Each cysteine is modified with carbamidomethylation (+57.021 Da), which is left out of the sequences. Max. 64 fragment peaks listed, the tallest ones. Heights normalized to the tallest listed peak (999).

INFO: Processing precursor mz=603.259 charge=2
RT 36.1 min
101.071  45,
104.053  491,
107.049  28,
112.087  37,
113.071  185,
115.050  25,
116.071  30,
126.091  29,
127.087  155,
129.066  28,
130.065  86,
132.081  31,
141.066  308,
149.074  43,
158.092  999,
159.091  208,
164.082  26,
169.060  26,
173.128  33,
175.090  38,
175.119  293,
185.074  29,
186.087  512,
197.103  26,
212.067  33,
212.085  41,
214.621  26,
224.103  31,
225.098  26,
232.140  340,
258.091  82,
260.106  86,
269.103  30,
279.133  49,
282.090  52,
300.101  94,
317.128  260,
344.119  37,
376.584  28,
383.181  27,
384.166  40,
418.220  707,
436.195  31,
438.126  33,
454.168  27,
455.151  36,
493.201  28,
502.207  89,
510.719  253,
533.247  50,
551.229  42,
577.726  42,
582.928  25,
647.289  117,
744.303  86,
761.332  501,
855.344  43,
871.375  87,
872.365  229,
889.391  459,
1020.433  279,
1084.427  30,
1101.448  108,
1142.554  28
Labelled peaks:
| m/z | ion |
|---|---|
| 175.119 | y1 +R |
| 232.140 | y2 +G |
| 418.220 | y3 +W |
| 533.247 | y4 +D |
| 647.289 | y5 +N |
| 761.332 | y6 +N |
| 889.391 | y7 +Q |
| 1020.433 | y8 +M |
| 510.719 | y8^2 |
| 186.087 | b2 +NA |
| 317.128 | b3 +M |
| 744.303 | y6-NH3 |
| 871.375 | y7-H2O |
| 872.365 | y7-NH3 |
| 436.195 | y7-H2O^2 |
| 502.207 | y8-NH3^2 |
| 169.060 | b2-NH3 |
| 300.101 | b3-NH3 |
| 158.092 | a2 |
| 260.106 | int(MQ) |
| 344.119 | int(NND) |
| 101.071 | Q immonium |
| 104.053 | M immonium |
| 112.087 | R-NH3 immonium |
| 159.091 | W immonium |
Assignment: NAMQNNDWGR
Chance of being right: 99%
Modifications: none
Molecular formula: C48H72N18O17S
Intensity explained: 76%
Cleavages seen: 8 of 9
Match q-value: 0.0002
Organism: Brugia malayi
Observed mass: 1204.503 Da

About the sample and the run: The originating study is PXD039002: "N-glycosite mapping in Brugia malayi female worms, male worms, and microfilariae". Sample from Brugia malayi. The sample was digested using trypsin. Mass spectrometer: Q Exactive. Fragmentation method: HCD.